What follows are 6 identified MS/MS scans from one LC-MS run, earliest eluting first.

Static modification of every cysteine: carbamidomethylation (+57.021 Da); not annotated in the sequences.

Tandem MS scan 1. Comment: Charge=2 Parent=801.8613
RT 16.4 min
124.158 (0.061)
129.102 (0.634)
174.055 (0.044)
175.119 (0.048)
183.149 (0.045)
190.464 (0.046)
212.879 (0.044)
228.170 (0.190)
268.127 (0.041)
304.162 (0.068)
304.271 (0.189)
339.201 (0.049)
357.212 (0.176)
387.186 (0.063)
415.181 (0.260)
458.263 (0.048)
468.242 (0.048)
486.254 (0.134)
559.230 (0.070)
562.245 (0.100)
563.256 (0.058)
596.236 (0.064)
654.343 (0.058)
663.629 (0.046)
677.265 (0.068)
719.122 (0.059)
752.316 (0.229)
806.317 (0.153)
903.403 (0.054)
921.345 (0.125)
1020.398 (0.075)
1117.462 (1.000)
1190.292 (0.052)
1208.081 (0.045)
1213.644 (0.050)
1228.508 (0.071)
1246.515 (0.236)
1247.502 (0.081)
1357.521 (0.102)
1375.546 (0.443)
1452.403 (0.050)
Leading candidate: VKEEPVDEDEEER (0.99)
Annotated peaks: y1 at 175.119, y2 at 304.162, y4 at 562.245, y5 at 677.265, y6 at 806.317, y7 at 921.345, y8 at 1020.398, y9 at 1117.462, y9(2+) at 559.230, y10 at 1246.515, y11 at 1375.546, y12(2+) at 752.316, b2 at 228.170, b3 at 357.212, b4 at 486.254, y10-H2O at 1228.508, y11-H2O at 1357.521, b3-H2O at 339.201, b4-H2O at 468.242, a4 at 458.263, internal-KEE at 387.186

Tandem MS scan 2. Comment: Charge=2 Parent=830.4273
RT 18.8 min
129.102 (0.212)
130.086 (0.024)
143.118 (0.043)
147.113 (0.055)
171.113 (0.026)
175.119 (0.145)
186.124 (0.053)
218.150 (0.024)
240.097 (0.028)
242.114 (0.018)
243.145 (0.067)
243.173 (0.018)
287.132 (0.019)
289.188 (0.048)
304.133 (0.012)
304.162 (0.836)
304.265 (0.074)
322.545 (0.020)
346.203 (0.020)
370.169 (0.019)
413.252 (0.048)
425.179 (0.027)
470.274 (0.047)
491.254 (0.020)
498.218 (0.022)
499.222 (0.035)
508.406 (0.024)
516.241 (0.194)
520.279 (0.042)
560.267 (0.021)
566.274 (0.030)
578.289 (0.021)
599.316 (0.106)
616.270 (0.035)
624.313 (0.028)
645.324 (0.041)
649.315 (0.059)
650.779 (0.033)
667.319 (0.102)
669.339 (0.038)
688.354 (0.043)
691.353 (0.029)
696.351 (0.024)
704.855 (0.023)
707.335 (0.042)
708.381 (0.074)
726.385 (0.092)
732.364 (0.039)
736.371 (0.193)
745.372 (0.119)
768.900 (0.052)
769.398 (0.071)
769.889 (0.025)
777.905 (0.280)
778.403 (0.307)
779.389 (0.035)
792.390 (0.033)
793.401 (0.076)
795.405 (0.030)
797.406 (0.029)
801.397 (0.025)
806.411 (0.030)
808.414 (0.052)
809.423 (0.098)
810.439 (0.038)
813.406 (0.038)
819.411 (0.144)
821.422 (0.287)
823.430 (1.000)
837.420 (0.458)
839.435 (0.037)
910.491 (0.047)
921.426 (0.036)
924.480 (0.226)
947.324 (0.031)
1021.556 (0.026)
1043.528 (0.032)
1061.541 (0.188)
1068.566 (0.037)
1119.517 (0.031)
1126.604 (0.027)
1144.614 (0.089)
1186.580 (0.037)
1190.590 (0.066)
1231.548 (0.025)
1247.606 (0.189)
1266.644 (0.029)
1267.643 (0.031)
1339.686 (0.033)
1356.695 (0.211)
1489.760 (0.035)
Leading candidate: AVGGKGEHTPPLPDER (0.99)
Annotated peaks: y1 at 175.119, y2 at 304.162, y4 at 516.241, y6 at 726.385, y7 at 823.430, y8 at 924.480, y9 at 1061.541, y10 at 1190.590, y11 at 1247.606, y11(2+) at 624.313, y12(2+) at 688.354, y14 at 1489.760, y14(2+) at 745.372, b2 at 171.113, b5 at 413.252, b6 at 470.274, b7 at 599.316, b8 at 736.371, b9 at 837.420, b12 at 1144.614, b14 at 1356.695, y2-NH3 at 287.132, y4-NH3 at 499.222, y7-NH3 at 806.411, y9-H2O at 1043.528, b9-H2O at 819.411, b12-H2O at 1126.604, a2 at 143.118, a8 at 708.381, a9 at 809.423, prec-H2O(2+) at 821.422, internal-GK at 186.124, internal-GGK at 243.145, internal-GEHT at 425.179, internal-PPLPD at 520.279

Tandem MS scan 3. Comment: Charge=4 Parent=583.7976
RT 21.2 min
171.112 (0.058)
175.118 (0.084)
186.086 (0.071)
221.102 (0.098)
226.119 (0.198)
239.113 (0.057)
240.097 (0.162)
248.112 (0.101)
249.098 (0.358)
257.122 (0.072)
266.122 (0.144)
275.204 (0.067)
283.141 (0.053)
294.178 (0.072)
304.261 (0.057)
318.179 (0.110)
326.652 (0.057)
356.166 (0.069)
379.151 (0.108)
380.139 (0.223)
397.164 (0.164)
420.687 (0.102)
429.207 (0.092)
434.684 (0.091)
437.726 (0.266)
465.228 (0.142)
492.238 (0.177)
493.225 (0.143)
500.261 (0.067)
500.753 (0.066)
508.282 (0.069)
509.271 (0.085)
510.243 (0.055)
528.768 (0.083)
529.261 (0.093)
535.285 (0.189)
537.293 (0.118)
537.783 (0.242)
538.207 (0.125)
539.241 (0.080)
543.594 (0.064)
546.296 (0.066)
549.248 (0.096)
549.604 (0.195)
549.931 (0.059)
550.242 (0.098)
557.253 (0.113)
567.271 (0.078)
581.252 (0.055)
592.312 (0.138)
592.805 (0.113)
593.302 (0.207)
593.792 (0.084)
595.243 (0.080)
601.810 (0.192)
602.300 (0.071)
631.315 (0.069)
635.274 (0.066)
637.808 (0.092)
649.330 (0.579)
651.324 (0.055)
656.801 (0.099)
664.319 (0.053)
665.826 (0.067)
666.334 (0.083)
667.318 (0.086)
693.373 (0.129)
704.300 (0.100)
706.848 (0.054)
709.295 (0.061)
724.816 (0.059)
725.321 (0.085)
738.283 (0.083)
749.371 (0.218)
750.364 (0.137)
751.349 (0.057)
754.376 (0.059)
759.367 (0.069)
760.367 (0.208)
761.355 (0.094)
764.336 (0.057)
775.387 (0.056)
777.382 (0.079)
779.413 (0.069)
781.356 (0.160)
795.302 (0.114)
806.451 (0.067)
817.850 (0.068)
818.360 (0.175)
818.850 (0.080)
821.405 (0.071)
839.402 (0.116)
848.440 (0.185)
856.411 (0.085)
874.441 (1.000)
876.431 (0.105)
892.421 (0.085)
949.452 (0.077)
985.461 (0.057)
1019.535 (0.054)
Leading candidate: QHMIGPKPGAGQQQPQGGPGSFK (0.99)
Annotated peaks: y2 at 294.178, y5 at 535.285, y6 at 592.312, y7 at 649.330, y8 at 777.382, y9 at 874.441, y9(2+) at 437.726, b2 at 266.122, b3 at 397.164, b4 at 510.243, b5 at 567.271, b6 at 664.319, b10(2+) at 509.271, b11(2+) at 537.783, b12(2+) at 601.810, b13(2+) at 665.826, b20(3+) at 651.324, y7-H2O at 631.315, y8-H2O at 759.367, y8-NH3 at 760.367, y9-NH3(2+) at 429.207, y10-NH3 at 985.461, b2-H2O at 248.112, b2-NH3 at 249.098, b3-H2O at 379.151, b3-NH3 at 380.139, b4-H2O at 492.238, b4-NH3 at 493.225, b5-NH3 at 550.242, b7-NH3 at 775.387, b9-NH3(2+) at 465.228, b10-H2O(2+) at 500.261, b10-NH3(2+) at 500.753, b11-H2O(2+) at 528.768, b11-NH3(2+) at 529.261, b12-H2O(2+) at 592.805, b12-NH3(2+) at 593.302, internal-IG at 171.112, internal-GQ at 186.086, internal-QP at 226.119, internal-PQG at 283.141

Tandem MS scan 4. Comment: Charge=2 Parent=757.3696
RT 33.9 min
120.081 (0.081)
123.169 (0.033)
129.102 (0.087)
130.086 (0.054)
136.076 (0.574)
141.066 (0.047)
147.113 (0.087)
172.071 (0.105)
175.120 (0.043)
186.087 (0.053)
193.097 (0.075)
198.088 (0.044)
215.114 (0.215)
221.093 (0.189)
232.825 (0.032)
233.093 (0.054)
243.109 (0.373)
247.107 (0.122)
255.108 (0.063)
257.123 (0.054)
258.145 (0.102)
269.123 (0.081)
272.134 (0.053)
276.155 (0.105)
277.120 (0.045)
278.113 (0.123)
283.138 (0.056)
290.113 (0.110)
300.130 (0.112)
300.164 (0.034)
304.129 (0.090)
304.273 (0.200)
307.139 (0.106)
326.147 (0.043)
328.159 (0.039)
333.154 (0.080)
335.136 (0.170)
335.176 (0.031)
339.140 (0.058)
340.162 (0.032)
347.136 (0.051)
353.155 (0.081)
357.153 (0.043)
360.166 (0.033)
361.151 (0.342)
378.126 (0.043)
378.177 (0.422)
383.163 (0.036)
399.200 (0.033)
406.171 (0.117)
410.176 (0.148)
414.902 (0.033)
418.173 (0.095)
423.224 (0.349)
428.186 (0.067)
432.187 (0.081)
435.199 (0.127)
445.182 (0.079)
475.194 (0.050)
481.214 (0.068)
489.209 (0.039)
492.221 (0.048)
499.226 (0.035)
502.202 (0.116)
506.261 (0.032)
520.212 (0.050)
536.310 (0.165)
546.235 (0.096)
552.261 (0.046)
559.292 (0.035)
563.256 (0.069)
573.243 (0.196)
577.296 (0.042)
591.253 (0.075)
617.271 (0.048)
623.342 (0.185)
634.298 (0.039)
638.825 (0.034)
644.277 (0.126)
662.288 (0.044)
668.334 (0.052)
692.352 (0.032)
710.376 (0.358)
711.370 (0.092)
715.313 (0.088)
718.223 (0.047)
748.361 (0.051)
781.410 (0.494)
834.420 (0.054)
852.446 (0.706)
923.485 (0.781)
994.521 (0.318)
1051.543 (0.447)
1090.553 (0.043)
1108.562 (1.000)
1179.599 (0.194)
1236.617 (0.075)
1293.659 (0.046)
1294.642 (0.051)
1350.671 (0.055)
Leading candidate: YGGGAGGAAAASSLFEK (0.99)
Annotated peaks: y1 at 147.113, y2 at 276.155, y3 at 423.224, y4 at 536.310, y5 at 623.342, y6 at 710.376, y7 at 781.410, y8 at 852.446, y9 at 923.485, y10 at 994.521, y11 at 1051.543, y12 at 1108.562, y13 at 1179.599, y14 at 1236.617, y15 at 1293.659, y16 at 1350.671, b2 at 221.093, b3 at 278.113, b4 at 335.136, b5 at 406.171, b7 at 520.212, b8 at 591.253, b9 at 662.288, y1-H2O at 129.102, y1-NH3 at 130.086, y2-H2O at 258.145, y6-H2O at 692.352, y12-H2O at 1090.553, b6-H2O at 445.182, b7-H2O at 502.202, b8-H2O at 573.243, b9-H2O at 644.277, b10-H2O at 715.313, a2 at 193.097, a4 at 307.139, a5 at 378.177, a7 at 492.221, a8 at 563.256, a9 at 634.298, prec-H2O(2+) at 748.361, internal-GGG at 172.071, internal-GGA at 186.087, internal-GGGA at 243.109, internal-AGGA at 257.123, internal-FE at 277.120, F immonium at 120.081, Y immonium at 136.076

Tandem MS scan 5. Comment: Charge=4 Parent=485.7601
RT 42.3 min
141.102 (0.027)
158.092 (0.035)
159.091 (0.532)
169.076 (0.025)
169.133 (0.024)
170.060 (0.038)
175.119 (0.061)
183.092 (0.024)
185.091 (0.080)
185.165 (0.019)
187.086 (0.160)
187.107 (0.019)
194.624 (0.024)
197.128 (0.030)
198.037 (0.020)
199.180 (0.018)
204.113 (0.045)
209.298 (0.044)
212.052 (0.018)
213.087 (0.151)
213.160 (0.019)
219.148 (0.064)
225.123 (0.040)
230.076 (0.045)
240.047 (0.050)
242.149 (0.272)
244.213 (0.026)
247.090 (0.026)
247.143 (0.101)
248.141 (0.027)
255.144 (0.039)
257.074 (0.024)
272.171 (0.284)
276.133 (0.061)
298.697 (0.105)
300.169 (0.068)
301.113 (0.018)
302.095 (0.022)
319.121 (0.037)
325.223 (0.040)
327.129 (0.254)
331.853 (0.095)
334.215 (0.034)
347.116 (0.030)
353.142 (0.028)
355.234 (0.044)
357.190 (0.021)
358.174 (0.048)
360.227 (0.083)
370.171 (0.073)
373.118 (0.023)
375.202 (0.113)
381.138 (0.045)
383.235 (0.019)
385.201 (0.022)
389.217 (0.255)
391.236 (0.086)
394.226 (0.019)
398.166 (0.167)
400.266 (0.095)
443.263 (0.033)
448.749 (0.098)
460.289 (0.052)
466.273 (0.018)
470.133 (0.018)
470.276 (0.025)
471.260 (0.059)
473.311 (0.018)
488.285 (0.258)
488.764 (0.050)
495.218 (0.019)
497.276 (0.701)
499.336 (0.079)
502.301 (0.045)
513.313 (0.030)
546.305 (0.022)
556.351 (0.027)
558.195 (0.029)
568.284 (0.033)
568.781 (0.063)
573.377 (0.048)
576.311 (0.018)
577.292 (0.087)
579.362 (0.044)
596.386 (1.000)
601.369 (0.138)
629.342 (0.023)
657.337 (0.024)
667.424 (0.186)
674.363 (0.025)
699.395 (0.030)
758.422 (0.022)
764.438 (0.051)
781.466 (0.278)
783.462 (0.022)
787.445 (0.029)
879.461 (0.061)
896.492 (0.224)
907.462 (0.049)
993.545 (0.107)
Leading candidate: IQFVLWCPDNAPVKPR (0.99)
Annotated peaks: y1 at 175.119, y2 at 272.171, y3 at 400.266, y4 at 499.336, y5 at 596.386, y5(2+) at 298.697, y6 at 667.424, y6(2+) at 334.215, y7 at 781.466, y7(2+) at 391.236, y8 at 896.492, y8(2+) at 448.749, y9 at 993.545, y9(2+) at 497.276, y9(3+) at 331.853, y10(2+) at 577.292, y10(3+) at 385.201, b2 at 242.149, b3 at 389.217, b4 at 488.285, b5 at 601.369, b6 at 787.445, y1-NH3 at 158.092, y2-NH3 at 255.144, y3-NH3 at 383.235, y5-NH3 at 579.362, y7-NH3 at 764.438, y8-NH3 at 879.461, y9-NH3(2+) at 488.764, y10-H2O(2+) at 568.284, y10-NH3(2+) at 568.781, b2-NH3 at 225.123, b4-H2O at 470.276, b4-NH3 at 471.260, a4 at 460.289, a5 at 573.377, internal-PV-CO at 169.133, internal-PD-CO at 185.091, internal-VL-CO at 185.165, internal-PV at 197.128, internal-PD at 213.087, internal-VL at 213.160, internal-FV-CO at 219.148, internal-DN at 230.076, internal-FV at 247.143, internal-QF-CO at 248.141, internal-QF at 276.133, internal-LW at 300.169, internal-DNA at 301.113, internal-WC-CO at 319.121, internal-PVK at 325.223, internal-PDN at 327.129, internal-WC at 347.116, internal-FVL at 360.227, internal-CPD at 373.118, internal-QFV at 375.202, internal-PDNA at 398.166, internal-PDNAP at 495.218, internal-FVLW at 546.305, W immonium at 159.091

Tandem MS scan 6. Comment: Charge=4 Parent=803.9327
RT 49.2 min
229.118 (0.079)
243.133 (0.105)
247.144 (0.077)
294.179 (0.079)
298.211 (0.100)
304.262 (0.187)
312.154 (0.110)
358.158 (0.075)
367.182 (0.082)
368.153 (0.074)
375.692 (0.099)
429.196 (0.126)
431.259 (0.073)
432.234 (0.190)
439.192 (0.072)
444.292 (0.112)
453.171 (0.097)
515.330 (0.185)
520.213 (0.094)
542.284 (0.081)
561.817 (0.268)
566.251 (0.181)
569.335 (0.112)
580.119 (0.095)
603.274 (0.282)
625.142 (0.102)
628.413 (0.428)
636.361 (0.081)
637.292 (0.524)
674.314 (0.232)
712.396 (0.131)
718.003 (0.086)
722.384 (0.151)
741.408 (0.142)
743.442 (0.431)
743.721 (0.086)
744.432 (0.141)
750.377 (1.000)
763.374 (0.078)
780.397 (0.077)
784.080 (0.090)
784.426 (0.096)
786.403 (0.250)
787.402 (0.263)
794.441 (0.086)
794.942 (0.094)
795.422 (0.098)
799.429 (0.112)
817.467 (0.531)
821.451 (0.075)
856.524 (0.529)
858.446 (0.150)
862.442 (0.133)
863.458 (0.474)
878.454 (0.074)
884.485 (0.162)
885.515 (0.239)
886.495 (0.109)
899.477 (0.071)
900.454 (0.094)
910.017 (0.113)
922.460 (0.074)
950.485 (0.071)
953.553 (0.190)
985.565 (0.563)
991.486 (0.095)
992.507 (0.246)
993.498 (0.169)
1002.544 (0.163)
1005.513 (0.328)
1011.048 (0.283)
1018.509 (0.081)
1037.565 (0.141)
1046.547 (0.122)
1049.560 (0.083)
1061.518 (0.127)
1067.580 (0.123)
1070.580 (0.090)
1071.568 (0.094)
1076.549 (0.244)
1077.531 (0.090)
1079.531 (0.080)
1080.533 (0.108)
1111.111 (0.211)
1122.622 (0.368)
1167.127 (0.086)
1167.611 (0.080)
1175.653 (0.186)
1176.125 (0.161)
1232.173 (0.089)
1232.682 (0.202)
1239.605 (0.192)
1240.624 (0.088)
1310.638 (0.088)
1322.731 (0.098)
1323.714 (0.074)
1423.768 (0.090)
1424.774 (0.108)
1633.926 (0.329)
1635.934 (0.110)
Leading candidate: HADELALIESLDSGKPITSIHEIDIAGVIR (0.99)
Annotated peaks: y4 at 444.292, y5 at 515.330, y6 at 628.413, y7 at 743.442, y8 at 856.524, y9 at 985.565, y10 at 1122.622, y10(2+) at 561.817, y12 at 1322.731, y13 at 1423.768, y13(2+) at 712.396, y15 at 1633.926, y15(2+) at 817.467, y17(2+) at 910.017, y18(2+) at 953.553, y19(2+) at 1011.048, y20(2+) at 1067.580, y21(2+) at 1111.111, y22(3+) at 784.080, y23(2+) at 1232.173, b4 at 453.171, b5 at 566.251, b6 at 637.292, b7 at 750.377, b7(2+) at 375.692, b8 at 863.458, b8(2+) at 432.234, b9 at 992.507, b10 at 1079.531, b22(3+) at 786.403, b24(3+) at 862.442, y19-NH3(2+) at 1002.544, y22-NH3(2+) at 1167.127, b10-H2O at 1061.518, a7 at 722.384, prec-H2O(4+) at 799.429, prec(3+) at 1071.568, internal-LD at 229.118, internal-EL at 243.133, internal-LAL at 298.211, internal-DEL at 358.158, internal-ADEL at 429.196, b10+i at 1080.533, y23(2+)+i at 1232.682, y13+i at 1424.774

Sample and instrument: This sample is of Toxoplasma gondii GT1 origin. The study characterises Daughter Cell Scaffold proteins (DCS1, DCS2, PP2A-B2/DCS3) needed for cytokinetic abscission in Toxoplasma gondii tachyzoites. HA-tagged auxin-degradable strains and the parental Tir1 strain were used in anti-HA co-immunoprecipitations, with input and bound fractions analysed by mass spectrometry to find interacting partners. Experimental condition: material: tachyzoites. Proteins were proteolysed with trypsin. Acquired on Q Exactive.